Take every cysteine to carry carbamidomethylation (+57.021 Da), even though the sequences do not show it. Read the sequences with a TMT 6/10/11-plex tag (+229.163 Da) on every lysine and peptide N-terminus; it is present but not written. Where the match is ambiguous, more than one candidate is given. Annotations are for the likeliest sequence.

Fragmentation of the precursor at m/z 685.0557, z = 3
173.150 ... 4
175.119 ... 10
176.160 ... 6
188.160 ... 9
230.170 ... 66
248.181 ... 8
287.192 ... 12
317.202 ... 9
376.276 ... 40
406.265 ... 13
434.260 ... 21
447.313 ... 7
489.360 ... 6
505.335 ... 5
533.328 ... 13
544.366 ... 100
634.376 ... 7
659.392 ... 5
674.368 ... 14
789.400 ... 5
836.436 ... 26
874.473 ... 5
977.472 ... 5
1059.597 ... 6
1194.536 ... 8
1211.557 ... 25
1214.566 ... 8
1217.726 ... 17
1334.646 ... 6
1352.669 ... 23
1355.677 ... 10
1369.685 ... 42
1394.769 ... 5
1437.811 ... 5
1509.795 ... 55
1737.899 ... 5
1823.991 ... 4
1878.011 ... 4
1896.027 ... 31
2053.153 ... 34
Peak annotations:
m/z 376.28: y1 +K
m/z 447.31: y2 +A
m/z 544.37: y3 +P
m/z 659.39: y4 +D
m/z 1217.73: y7 +SKN
m/z 287.19: b1 +G
m/z 434.26: b2 +F
m/z 533.33: b3 +V
m/z 634.38: b4 +T
m/z 836.44: b6 +SD
m/z 1394.77: b9 +SKN
m/z 1509.80: b10 +D
m/z 406.27: a2
m/z 505.34: a3
m/z 2053.15: prec
m/z 674.37: DSKN internal
m/z 230.17: tag ion
Top hit: GFVTSDSKNDPAK
Certainty: very strong
Modified residues: only the fixed ones
Chemical formula: C82[13C]12H152N19[15N]3O28
Calculated monoisotopic mass: 2052.1460 Da
Explained intensity: 64%
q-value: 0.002
Neutral mass: 2052.145 Da
Residues the ladder does not order: S5-D6, S7-N9

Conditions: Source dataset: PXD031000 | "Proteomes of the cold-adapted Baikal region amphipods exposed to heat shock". The sample was digested using trypsin. Run on Q Exactive. The software merged each recognised isotope cluster into one peak at charge 1.